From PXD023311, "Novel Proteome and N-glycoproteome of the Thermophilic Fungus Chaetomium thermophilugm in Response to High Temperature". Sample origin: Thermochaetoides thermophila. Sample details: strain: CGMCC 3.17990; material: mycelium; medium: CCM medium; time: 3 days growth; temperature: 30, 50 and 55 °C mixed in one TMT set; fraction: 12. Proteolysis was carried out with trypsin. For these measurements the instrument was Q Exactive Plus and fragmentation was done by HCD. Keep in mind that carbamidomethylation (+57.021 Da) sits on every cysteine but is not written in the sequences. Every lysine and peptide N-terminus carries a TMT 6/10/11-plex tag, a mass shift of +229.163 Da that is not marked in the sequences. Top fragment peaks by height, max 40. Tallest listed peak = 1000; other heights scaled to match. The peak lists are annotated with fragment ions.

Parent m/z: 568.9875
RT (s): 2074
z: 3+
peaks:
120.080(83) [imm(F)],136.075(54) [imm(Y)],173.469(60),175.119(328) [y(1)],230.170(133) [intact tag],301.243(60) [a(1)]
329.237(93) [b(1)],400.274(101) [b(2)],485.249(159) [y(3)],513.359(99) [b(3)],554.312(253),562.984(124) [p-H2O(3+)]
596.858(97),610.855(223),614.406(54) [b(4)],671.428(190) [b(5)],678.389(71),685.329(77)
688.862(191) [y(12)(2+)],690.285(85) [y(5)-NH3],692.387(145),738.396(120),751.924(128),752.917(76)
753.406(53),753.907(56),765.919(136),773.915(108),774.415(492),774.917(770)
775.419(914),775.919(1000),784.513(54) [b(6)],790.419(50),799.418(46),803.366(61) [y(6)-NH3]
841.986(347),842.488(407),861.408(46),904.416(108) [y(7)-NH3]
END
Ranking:
1) VALTGLTIAEYFR with a sodium ion in place of a proton (+21.982 Da); the site is not settled [0.90]
Source protein: ATP synthase subunit beta (CTHT_0006240, G0RYC9); Taxon: Chaetomium thermophilum